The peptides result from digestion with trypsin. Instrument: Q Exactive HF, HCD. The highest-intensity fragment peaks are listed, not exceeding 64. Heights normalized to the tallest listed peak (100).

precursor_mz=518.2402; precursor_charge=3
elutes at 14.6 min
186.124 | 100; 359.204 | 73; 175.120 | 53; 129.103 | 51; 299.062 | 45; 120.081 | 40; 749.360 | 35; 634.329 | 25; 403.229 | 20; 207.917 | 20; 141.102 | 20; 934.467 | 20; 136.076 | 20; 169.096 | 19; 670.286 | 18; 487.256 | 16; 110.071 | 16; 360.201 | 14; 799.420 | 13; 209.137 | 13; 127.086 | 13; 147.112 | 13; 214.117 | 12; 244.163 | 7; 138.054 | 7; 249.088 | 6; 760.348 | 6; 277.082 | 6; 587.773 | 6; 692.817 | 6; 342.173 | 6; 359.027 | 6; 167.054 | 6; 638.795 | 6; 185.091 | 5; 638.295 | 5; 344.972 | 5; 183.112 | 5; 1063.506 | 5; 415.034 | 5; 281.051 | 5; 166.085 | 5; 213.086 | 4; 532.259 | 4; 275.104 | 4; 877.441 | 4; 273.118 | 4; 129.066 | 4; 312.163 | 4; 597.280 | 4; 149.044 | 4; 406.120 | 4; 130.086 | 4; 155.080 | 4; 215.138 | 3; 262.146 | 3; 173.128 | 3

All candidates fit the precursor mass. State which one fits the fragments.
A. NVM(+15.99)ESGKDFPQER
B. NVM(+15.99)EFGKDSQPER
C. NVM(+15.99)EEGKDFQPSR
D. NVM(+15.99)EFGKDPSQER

Candidate C. b and y ions with a match: 4 for A, 4 for B, 11 for C and 4 for D.

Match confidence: high
Peak labels: 175.120 [y1], 262.146 [y2], 359.204 [y3], 487.256 [y4], 634.329 [y5], 749.360 [y6], 877.441 [y7], 934.467 [y8], 1063.506 [y9], 532.259 [y9(2+)], 670.286 [y11(2+)], 214.117 [b2], 342.173 [y3-17], 587.773 [y10-18(2+)], 638.295 [y11-64(2+)], 186.124 [a2], 185.091 [int(PS)], 249.088 [int(M(+15.99)E-28)], 277.082 [int(M(+15.99)E)], 120.081 [Imm-F], 638.795 [y11-64(2+) M+1]